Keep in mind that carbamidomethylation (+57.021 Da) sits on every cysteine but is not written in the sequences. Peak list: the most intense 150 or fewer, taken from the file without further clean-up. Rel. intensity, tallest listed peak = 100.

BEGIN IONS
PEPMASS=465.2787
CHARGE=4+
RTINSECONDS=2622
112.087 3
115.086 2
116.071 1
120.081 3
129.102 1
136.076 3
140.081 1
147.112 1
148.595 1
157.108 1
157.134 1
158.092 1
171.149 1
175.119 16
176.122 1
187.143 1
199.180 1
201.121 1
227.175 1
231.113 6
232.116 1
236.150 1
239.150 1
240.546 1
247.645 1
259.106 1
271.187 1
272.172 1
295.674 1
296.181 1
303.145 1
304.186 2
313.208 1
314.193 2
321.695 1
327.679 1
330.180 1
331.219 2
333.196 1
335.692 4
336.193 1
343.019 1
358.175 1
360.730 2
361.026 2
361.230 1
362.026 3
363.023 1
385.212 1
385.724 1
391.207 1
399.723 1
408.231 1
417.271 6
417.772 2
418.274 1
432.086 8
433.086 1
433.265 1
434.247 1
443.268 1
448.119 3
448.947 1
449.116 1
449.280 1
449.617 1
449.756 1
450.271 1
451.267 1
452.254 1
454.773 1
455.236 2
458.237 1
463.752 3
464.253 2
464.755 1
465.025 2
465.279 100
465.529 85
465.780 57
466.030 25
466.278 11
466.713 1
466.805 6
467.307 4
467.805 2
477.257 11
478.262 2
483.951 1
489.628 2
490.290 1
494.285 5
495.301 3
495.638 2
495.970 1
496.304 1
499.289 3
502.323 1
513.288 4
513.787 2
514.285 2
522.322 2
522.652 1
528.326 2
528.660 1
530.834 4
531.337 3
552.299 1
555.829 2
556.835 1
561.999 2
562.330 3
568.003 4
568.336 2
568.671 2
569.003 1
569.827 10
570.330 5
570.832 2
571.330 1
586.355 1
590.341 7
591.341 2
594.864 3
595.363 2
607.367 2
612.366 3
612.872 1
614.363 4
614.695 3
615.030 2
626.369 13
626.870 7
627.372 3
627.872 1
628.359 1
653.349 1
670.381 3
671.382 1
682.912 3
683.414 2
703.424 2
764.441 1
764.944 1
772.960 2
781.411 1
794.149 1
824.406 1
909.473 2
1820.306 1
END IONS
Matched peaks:
175.119,y1 +R
331.219,y2 +R
494.285,y3 +Y
247.645,y3++
607.367,y4 +L
304.186,y4++
360.730,y5++ +L
417.271,y6++ +L
530.834,y8++ +QV
594.864,y9++ +Q
448.947,y10+++ +R
259.106,b2 +(-17.03)-QF
358.175,b3 +V
670.381,b5 +RR
335.692,b5++
399.723,b6++ +Q
513.288,b8++ +QV
569.827,b9++ +L
626.369,b10++ +L
682.912,b11++ +L
764.441,b12++ +Y
561.999,b13+++ +R
157.108,y1-H2O
158.092,y1-NH3
313.208,y2-H2O
314.193,y2-NH3
477.257,y3-NH3
590.341,y4-NH3
295.674,y4-NH3++
703.424,y5-NH3
522.322,y8-NH3++
586.355,y9-NH3++
653.349,b5-NH3
781.411,b6-NH3
391.207,b6-NH3++
909.473,b7-NH3
455.236,b7-NH3++
231.113,a2
330.180,a3
465.279,prec++++
199.180,internal LL-CO
227.175,internal LL
112.087,R-NH3 immonium
120.081,F immonium
136.076,Y immonium
176.122,y1 13C
232.116,a2 13C
336.193,b5++ 13C
361.230,y5++ 13C
417.772,y6++ 13C
418.274,y6++ 13C2
449.280,y10+++ 13C
449.617,y10+++ 13C2
465.529,prec++++ 13C
465.780,prec++++ 13C2
466.030,prec++++ 13C3
478.262,y3-NH3 13C
513.787,b8++ 13C
514.285,b8++ 13C2
531.337,y8++ 13C
562.330,b13+++ 13C
570.330,b9++ 13C
570.832,b9++ 13C2
571.330,b9++ 13C3
591.341,y4-NH3 13C
595.363,y9++ 13C
626.870,b10++ 13C
627.372,b10++ 13C2
627.872,b10++ 13C3
671.382,b5 13C
683.414,b11++ 13C
764.944,b12++ 13C
Likeliest peptide: (-17.03)-QFVRRQQVLLLYRR
Probability: 0.99
PTMs: cyclisation to pyroglutamate on the N-terminus
Elemental formula: C85H140N28O19
Precursor error: +0.4 ppm
Bonds covered: 11 of 13
Species: Homo sapiens
Observed mass: 1857.086 Da
Residues whose order the peaks leave open: Q1-F2, Q7-V8

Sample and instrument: This one is from Homo sapiens. For digestion, trypsin was used. The technique used to fragment the peptides was HCD.